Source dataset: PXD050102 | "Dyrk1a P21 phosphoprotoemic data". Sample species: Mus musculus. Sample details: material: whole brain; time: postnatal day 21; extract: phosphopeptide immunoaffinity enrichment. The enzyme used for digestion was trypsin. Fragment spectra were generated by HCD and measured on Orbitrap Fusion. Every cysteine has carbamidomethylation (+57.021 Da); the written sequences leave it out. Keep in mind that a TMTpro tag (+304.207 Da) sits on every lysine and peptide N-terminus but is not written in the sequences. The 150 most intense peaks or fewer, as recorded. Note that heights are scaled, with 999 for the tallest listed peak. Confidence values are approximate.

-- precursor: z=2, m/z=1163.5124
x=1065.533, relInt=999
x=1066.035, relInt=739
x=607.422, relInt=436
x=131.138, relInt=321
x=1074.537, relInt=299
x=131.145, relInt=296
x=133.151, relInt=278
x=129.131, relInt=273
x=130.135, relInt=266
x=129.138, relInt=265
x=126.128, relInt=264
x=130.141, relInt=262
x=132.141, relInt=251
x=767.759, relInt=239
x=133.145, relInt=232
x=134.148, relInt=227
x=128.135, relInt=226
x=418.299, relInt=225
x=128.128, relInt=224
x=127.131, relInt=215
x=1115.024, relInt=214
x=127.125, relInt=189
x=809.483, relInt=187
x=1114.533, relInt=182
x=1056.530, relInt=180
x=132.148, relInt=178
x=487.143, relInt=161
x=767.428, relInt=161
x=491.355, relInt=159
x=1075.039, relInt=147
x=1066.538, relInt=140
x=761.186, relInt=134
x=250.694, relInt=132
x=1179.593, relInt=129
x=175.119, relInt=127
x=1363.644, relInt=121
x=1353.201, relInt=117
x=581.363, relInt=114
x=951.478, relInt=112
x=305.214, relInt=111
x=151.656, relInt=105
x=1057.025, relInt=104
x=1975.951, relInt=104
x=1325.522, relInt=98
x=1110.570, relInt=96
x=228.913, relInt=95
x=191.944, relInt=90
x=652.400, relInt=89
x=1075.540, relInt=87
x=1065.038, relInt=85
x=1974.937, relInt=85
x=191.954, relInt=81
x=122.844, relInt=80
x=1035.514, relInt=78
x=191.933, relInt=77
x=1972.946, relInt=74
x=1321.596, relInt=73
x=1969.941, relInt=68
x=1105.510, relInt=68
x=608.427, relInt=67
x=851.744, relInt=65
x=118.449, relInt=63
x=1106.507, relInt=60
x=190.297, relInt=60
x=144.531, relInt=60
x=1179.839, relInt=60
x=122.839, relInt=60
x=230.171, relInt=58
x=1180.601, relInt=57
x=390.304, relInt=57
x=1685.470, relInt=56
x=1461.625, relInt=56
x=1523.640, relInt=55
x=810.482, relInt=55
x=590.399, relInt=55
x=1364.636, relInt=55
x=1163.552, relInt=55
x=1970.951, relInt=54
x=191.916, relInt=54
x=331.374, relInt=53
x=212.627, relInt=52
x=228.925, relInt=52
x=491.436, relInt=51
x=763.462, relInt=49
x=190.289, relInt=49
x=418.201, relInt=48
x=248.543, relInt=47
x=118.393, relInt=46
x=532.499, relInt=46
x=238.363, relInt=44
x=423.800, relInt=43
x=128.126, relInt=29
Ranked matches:
#1 LYADS(ph)DS(ph)GEDSDKR (high, 99%)
Chemical formula: C78[13C]14H148N20[15N]4O41P2
Theoretical neutral mass: 2325.0060 Da
Matched intensity: 49%
Cleavages seen: 8 of 13
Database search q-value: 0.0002
Species: Mus musculus
Matched peaks:
  607.422 y2
  131.138 reporter ion
  131.145 reporter ion
  133.151 reporter ion
  129.131 reporter ion
  130.135 reporter ion
  129.138 reporter ion
  126.128 reporter ion
  130.141 reporter ion
  132.141 reporter ion
  133.145 reporter ion
  134.148 reporter ion
  128.135 reporter ion
  418.299 b1
  128.128 reporter ion
  127.131 reporter ion
  127.125 reporter ion
  809.483 y4
  1114.533 parent-H3PO4++
  132.148 reporter ion
  767.428 b4
  1179.593 y8-H3PO4
  175.119 y1
  581.363 b2
  951.478 b6-H3PO4
  305.214 whole tag
  1110.570 y7
  652.400 b3
  608.427 y2 isotope
  1180.601 y8-H3PO4 isotope
  390.304 a1
  1461.625 y10-H3PO4
  810.482 y4 isotope
  590.399 y2-NH3
  128.126 reporter ion